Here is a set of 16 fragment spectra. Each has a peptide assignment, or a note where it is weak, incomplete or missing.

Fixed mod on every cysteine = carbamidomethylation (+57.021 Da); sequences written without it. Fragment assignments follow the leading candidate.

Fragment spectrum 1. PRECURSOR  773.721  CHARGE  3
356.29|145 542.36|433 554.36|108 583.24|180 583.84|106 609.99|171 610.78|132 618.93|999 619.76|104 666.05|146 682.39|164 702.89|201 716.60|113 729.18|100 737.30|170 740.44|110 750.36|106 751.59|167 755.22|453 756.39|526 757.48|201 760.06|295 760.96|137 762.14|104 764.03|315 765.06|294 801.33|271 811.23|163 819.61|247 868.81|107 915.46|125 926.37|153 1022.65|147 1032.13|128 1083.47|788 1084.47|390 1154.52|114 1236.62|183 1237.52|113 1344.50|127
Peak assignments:
* 801.33 = y7
* 915.46 = y8 +N
* 1083.47 = y10 +PA
* 542.36 = y10^2
* 1154.52 = y11 +A
* 819.61 = y15^2
* 1032.13 = y19^2
* 554.36 = b5
* 682.39 = b6 +Q
* 583.24 = b10^2
* 1236.62 = b11 +A
* 618.93 = b11^2
* 702.89 = b13^2 +PA
* 760.06 = b14^2 +N
* 1022.65 = b19^2
* 609.99 = b11-18^2
* 1084.47 = y10 iso1
* 1237.52 = b11 iso1
Interpretation: KKPEAQPEEQAPANPIEGEEK [good]

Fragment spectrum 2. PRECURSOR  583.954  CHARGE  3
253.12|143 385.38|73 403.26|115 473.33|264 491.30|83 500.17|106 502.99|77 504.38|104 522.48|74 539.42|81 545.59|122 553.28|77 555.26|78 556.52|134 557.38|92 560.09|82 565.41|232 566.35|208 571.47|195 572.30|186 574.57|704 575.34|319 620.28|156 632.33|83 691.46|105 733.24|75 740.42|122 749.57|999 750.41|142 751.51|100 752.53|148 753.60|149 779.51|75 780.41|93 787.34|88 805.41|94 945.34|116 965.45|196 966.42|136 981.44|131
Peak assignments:
* 620.28 = y5
* 733.24 = y6 +I
* 945.34 = y8 +PD
* 473.33 = y8^2
* 749.57 = y13^2
* 253.12 = b2 +DH
* 805.41 = b7
* 403.26 = b7^2
* 500.17 = y13^3 or b9-18^2
Interpretation: DHPLDKVPDIPESCK [good]

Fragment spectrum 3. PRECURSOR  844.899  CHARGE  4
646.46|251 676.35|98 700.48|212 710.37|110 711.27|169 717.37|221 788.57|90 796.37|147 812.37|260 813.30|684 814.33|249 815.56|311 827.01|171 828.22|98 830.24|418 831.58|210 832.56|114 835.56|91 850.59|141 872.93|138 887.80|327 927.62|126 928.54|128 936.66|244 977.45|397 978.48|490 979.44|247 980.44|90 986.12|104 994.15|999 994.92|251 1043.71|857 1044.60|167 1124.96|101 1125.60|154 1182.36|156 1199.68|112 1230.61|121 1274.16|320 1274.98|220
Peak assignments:
* 815.56 = y14^2
* 872.93 = y15^2 +N
* 936.66 = y16^2 +Q
* 994.15 = y17^2 +D
* 1043.71 = y18^2 +V
* 1124.96 = y19^2 +Y
* 1182.36 = y20^2 +N
* 788.57 = y20^3
* 1274.16 = y22^2 +PS
* 887.80 = y23^3 +I
* 717.37 = b7
* 830.24 = b8 +I
* 710.37 = y6-17
* 812.37 = b8-18
* 813.30 = b8-17
* 927.62 = b9 or y16-18^2
* 814.33 = b8-17 iso1
Interpretation: CGNNTGLIPSNYVDQNTEAIDYPLHEASKR [good]

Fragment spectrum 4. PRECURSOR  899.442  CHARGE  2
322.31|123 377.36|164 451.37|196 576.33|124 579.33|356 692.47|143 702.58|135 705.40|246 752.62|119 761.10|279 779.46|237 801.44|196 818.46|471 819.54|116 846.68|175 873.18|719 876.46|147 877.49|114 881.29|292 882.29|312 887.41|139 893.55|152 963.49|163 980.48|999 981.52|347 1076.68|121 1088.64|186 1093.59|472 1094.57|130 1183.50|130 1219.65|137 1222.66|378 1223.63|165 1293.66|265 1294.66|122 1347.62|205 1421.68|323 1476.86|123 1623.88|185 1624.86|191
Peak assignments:
* 322.31 = y2 +FR
* 451.37 = y3 +E
* 579.33 = y4 +Q
* 692.47 = y5 +L
* 779.46 = y6 +S
* 893.55 = y7 +N
* 980.48 = y8 +S
* 1093.59 = y9 +I
* 1222.66 = y10 +E
* 1293.66 = y11 +A
* 1421.68 = y12 +Q
* 761.10 = y13^2 +V
* 377.36 = b3 +NYV
* 576.33 = b5 +QA
* 705.40 = b6 +E
* 818.46 = b7 +I
* 1219.65 = b11
* 1347.62 = b12 +Q
* 1476.86 = b13 +E
* 1623.88 = b14 +F
* 876.46 = y7-17
* 963.49 = y8-17
* 1076.68 = y9-17
* 702.58 = y12-18^2
* 801.44 = b7-17
* 887.41 = b8-18
* 1088.64 = b10-18
* 819.54 = b7 iso1
* 981.52 = y8 iso1
* 1094.57 = y9 iso1
* 1223.63 = y10 iso1
* 1294.66 = y11 iso1
* 1624.86 = b14 iso1
Interpretation: NYVQAEISNSLQEFR [firm]

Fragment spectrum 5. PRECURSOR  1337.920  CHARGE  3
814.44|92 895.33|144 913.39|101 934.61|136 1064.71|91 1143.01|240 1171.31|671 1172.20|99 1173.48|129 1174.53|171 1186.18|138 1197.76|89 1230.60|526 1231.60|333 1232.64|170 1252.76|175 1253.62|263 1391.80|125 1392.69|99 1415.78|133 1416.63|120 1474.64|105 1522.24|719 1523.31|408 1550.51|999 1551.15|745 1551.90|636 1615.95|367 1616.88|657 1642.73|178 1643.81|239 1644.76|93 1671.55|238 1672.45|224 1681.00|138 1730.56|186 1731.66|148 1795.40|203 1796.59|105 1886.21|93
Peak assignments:
* 814.44 = y6
* 1173.48 = y9 +PYV
* 1230.60 = y10 +G
* 1474.64 = y12 +MI
* 1642.73 = y14 +PA
* 934.61 = y16^2 +PQ
* 1064.71 = y18^2 +PY
* 1143.01 = y19^2 +R
* 1171.31 = y20^2 +G
* 1252.76 = y21^2 +Y
* 1415.78 = y23^2 +YY
* 1615.95 = y27^2
* 1730.56 = y29^2 +TQ
* 1671.55 = b13
* 1391.80 = b23^2
* 895.33 = b7-18 or y7-18
* 913.39 = y7 or b7
* 1550.51 = y26^2 or b26^2
* 1231.60 = y10 iso1
* 1672.45 = b13 iso1
Interpretation: EYMETQMGPDYYYGRPYPQPAMIGPYVYDMETR [firm]

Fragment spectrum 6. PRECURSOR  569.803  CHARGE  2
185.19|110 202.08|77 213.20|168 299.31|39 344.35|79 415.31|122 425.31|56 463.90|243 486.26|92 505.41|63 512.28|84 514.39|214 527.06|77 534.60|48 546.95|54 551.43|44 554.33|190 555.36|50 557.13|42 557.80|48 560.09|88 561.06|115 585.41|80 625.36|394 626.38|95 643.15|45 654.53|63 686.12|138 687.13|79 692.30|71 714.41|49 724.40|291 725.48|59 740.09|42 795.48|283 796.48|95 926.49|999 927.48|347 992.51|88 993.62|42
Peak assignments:
* 425.31 = y3 +FMK
* 554.33 = y4 +E
* 625.36 = y5 +A
* 724.40 = y6 +V
* 795.48 = y7 +A
* 926.49 = y8 +M
* 463.90 = y8^2
* 213.20 = b2 +VI
* 344.35 = b3 +M
* 415.31 = b4 +A
* 514.39 = b5 +V
* 585.41 = b6 +A
* 714.41 = b7 +E
* 992.51 = b9 +FM
* 185.19 = a2
* 561.06 = parent-18^2
* 555.36 = y4 iso1
* 626.38 = y5 iso1
* 725.48 = y6 iso1
* 796.48 = y7 iso1
* 927.48 = y8 iso1
* 993.62 = b9 iso1
Interpretation: VIMAVAEFMK [firm]
From protein: EF-hand domain-containing protein (A0A8W8MDN1)

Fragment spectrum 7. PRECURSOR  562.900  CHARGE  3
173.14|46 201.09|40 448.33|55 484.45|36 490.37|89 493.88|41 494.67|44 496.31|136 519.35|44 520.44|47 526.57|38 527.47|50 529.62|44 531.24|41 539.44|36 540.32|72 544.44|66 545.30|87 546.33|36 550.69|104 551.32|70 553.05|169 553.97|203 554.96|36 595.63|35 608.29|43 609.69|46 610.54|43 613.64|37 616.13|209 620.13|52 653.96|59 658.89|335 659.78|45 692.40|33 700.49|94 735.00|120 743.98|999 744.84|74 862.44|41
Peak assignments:
* 608.29 = y4
* 700.49 = y11^2
* 743.98 = y12^2 +S
* 496.31 = y12^3
* 201.09 = b2 +SL
* 540.32 = b10^2
* 553.97 = y9-18^2
* 735.00 = y12-18^2
* 545.30 = b5-18
* 173.14 = a2
* 546.33 = b5-18 iso1
Interpretation: SLSCDKDTGDCICR [good]

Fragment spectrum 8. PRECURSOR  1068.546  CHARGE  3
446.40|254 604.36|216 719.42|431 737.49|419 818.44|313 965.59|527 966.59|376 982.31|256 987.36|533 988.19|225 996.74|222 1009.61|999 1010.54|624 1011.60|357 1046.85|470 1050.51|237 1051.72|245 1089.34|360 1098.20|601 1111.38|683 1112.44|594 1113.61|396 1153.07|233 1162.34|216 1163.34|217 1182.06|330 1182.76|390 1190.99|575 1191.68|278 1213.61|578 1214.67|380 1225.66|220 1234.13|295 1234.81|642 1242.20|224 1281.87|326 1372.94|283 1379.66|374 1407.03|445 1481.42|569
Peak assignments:
* 446.40 = y4
* 604.36 = y6 +GT
* 719.42 = y7 +D
* 818.44 = y8 +V
* 965.59 = y9 +F
* 1213.61 = y11 +TF
* 1098.20 = y20^2
* 1162.34 = y21^2 +Q
* 1190.99 = y22^2 +G
* 1234.13 = y23^2 +S
* 737.49 = b6
* 1009.61 = b9 +SGQ
* 1046.85 = b19^2
* 1379.66 = b25^2
* 1153.07 = y21-18^2
* 987.36 = b18-18^2
* 1111.38 = b20-18^2
* 966.59 = y9 iso1
* 1010.54 = b9 iso1
* 1214.67 = y11 iso1
Interpretation: VVVYYLSGQPEEIVVDSLTFFVDGTANNK [good]

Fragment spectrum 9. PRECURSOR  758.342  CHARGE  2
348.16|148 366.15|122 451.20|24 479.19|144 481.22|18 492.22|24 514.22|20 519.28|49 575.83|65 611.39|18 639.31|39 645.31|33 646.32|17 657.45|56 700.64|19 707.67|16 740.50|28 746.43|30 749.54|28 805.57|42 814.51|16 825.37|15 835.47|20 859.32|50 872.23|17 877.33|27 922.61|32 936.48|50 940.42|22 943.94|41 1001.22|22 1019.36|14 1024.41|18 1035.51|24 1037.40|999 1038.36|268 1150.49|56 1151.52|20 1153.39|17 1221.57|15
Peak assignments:
* 492.22 = y4
* 639.31 = y5 +F
* 940.42 = y7 +DW
* 1037.40 = y8 +P
* 519.28 = y8^2
* 1150.49 = y9 +L
* 575.83 = y9^2
* 657.45 = y10^2 +Y
* 366.15 = b3 +DSY
* 479.19 = b4 +L
* 877.33 = b7 +PDW
* 1024.41 = b8 +F
* 348.16 = b3-18
* 859.32 = b7-18
* 451.20 = a4
* 749.54 = parent-18^2
* 1038.36 = y8 iso1
* 1151.52 = y9 iso1
Interpretation: DSYLPDWFESTR [firm]
From protein: Uncharacterized protein (CGI_10016400, K1PZD0)

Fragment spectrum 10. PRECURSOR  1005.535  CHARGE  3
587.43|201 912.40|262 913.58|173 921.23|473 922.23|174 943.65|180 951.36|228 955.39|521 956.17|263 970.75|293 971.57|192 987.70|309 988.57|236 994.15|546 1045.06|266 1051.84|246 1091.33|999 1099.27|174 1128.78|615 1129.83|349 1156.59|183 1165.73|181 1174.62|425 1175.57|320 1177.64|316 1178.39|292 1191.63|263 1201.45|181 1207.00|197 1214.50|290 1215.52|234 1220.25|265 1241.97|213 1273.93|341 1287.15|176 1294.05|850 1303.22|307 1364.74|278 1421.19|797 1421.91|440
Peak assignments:
* 587.43 = y5
* 921.23 = y17^2
* 970.75 = y18^2 +V
* 1174.62 = b11
* 1214.50 = b23^2
* 1421.19 = b27^2
* 1175.57 = b11 iso1
Interpretation: QLCTILMASGVPADVLTETINTVAEVIR [tentative]

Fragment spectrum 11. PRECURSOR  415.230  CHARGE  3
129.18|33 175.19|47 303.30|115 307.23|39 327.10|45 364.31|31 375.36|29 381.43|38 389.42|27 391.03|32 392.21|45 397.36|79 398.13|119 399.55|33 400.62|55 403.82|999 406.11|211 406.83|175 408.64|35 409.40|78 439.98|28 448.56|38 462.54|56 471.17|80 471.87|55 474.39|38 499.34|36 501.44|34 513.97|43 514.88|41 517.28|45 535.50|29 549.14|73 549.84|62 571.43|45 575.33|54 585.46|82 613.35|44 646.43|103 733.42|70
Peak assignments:
* 175.19 = y1 +R
* 303.30 = y2 +Q
* 517.28 = y4 +TI
* 613.35 = b6
* 471.17 = b9^2 +NTI
* 535.50 = b10^2 +Q
* 398.13 = y3-18
* 406.11 = b8-18^2 or b8-17^2
Interpretation: KLGEANNTIQR [firm]

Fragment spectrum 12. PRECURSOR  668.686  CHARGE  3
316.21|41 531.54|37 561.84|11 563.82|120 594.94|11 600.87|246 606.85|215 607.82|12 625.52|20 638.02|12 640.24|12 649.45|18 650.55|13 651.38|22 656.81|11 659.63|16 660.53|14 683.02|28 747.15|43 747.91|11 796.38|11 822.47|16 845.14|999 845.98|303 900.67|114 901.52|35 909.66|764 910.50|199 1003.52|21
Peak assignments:
* 625.52 = y11^2
* 683.02 = y12^2 +D
* 747.15 = y13^2 +Q
* 531.54 = y14^3 +V
* 845.14 = y15^2 +P
* 563.82 = y15^3
* 909.66 = y16^2 +E
* 606.85 = y16^3
* 316.21 = b3 +SVE
* 900.67 = y16-18^2
* 600.87 = y16-18^3
Interpretation: SVEPVQDTTLLVHFFGSK [good]

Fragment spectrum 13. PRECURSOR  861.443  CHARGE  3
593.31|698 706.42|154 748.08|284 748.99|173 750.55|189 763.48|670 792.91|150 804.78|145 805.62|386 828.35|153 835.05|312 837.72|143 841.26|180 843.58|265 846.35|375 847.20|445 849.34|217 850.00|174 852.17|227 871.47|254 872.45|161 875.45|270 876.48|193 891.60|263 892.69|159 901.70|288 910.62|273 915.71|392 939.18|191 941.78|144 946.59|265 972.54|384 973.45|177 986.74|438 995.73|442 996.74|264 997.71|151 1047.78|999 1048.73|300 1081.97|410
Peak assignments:
* 593.31 = y5
* 706.42 = y6 +L
* 763.48 = y7 +G
* 891.60 = y8 +Q
* 750.55 = y14^2
* 915.71 = y17^2 +DSK
* 1047.78 = y19^2 +TY
* 846.35 = b16^2
* 910.62 = b17^2 +Q
* 939.18 = b18^2 +G
* 995.73 = b19^2 +L
* 901.70 = b17-18^2
* 892.69 = y8 iso1
Interpretation: TSSNVTYDSKPTPISLQGLPSYAR [good]

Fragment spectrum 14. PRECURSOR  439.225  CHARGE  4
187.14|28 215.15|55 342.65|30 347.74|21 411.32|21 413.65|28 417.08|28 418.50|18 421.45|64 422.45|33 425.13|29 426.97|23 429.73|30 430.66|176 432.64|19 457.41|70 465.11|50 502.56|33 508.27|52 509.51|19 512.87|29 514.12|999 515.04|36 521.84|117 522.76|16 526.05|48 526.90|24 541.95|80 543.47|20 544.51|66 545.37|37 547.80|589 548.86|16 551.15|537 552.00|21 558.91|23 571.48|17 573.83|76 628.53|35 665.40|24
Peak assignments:
* 425.13 = y3 +HIR
* 457.41 = y7^2
* 521.84 = y8^2 +E
* 628.53 = y10^2 +NV
* 514.12 = y12^3 +FH
* 547.80 = y13^3 +T
* 215.15 = b2 +LT
* 665.40 = b11^2
* 187.14 = a2
Interpretation: LTFHNVESCLQHIR [firm]

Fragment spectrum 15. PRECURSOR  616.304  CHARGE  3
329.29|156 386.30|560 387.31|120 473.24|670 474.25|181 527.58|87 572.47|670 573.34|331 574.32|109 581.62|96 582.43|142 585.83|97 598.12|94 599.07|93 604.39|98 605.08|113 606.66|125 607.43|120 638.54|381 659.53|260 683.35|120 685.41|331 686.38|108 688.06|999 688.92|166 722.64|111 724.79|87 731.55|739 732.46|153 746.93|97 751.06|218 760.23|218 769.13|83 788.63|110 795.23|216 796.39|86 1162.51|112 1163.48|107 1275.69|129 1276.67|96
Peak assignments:
* 329.29 = y3 +GPR
* 386.30 = y4 +G
* 473.24 = y5 +S
* 572.47 = y6 +V
* 685.41 = y7 +L
* 769.13 = y15^2
* 683.35 = b6
* 1162.51 = b10
* 1275.69 = b11 +L
* 638.54 = b11^2
* 688.06 = b12^2 +V
* 731.55 = b13^2 +S
* 788.63 = b15^2 +GG
* 722.64 = b13-18^2
* 751.06 = b14-18^2
* 760.23 = b14^2 or y15-18^2
* 387.31 = y4 iso1
* 474.25 = y5 iso1
* 573.34 = y6 iso1
* 686.38 = y7 iso1
* 1276.67 = b11 iso1
Interpretation: FYGDSLSQTYLVSGGPR [good]
From protein: Integrin alpha second immunoglobulin-like domain-containing protein (A0A8W8M8W7)

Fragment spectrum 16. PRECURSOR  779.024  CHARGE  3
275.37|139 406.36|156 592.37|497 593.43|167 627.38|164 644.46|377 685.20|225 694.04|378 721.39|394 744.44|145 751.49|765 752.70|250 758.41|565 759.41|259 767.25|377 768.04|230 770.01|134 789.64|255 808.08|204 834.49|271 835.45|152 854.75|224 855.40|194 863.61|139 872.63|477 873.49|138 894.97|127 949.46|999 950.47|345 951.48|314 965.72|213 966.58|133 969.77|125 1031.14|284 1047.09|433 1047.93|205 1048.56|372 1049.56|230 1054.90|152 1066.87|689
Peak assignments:
* 275.37 = y3 +AGK
* 406.36 = y4 +M
* 592.37 = y5 +W
* 721.39 = y6 +E
* 834.49 = y7 +L
* 949.46 = y8 +D
* 1048.56 = y9 +V
* 789.64 = y14^2
* 854.75 = y15^2 +M
* 1047.09 = y19^2
* 627.38 = b6
* 758.41 = b7 +M
* 644.46 = b12^2
* 694.04 = b13^2 +V
* 751.49 = b14^2 +D
* 808.08 = b15^2 +L
* 872.63 = b16^2 +E
* 965.72 = b17^2 +W
* 1031.14 = b18^2 +M
* 1066.87 = b19^2 +A
* 863.61 = b16-18^2
* 593.43 = y5 iso1
* 759.41 = b7 iso1
* 835.45 = y7 iso1
* 950.47 = y8 iso1
* 1049.56 = y9 iso1
Interpretation: NKPASEMPSTDEVDLEWMAGK [firm]

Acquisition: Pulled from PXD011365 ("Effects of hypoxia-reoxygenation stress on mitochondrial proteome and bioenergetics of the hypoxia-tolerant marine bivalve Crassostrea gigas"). The analysed material came from Magallana gigas. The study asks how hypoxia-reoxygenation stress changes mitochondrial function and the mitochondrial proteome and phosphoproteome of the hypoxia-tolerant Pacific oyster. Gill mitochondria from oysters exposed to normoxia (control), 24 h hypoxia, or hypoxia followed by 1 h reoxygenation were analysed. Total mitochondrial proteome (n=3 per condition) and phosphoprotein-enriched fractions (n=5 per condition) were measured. The proteins underwent trypsin digestion. MS2 resolution: low (0.5 m/z tolerance).